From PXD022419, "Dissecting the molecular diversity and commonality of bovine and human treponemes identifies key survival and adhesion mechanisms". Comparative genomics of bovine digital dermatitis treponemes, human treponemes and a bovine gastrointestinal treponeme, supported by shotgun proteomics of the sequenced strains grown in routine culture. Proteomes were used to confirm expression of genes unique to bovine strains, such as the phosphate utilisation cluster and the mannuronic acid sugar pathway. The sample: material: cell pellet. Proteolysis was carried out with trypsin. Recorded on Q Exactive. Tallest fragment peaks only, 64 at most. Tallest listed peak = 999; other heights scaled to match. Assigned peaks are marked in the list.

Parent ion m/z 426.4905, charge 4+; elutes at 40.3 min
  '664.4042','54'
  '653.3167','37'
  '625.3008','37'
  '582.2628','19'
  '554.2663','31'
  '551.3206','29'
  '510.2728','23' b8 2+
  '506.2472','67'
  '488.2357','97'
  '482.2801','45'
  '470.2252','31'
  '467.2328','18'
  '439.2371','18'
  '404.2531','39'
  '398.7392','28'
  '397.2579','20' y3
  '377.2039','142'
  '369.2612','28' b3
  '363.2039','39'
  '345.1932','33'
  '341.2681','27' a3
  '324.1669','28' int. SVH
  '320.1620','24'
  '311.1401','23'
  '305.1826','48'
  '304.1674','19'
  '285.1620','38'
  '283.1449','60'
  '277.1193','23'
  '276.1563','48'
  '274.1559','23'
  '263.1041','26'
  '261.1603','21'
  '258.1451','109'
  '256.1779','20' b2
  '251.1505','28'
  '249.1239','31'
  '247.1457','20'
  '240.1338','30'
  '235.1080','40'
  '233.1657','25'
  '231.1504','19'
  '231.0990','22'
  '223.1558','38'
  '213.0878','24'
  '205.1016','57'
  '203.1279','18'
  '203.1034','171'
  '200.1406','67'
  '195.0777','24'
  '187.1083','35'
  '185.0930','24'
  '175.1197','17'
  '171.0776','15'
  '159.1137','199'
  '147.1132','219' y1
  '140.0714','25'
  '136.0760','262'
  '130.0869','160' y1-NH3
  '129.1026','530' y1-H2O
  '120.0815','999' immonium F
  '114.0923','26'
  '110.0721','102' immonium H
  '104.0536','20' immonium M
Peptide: RVIKEDMFTSVHIK
Estimated confidence: toss-up, 45%
Competing matches: RVLKEDMFTSVHIK (toss-up, 45%)
Leucine and isoleucine cannot be told apart here.
Probably co-isolated: AKYFDFETEK (3+, m/z 426.54): 200.1406 b2 | 276.1563 y2 | 363.2039 b3 | 377.2039 y3 | 506.2472 y4 | 625.3008 b5 | 653.3167 y5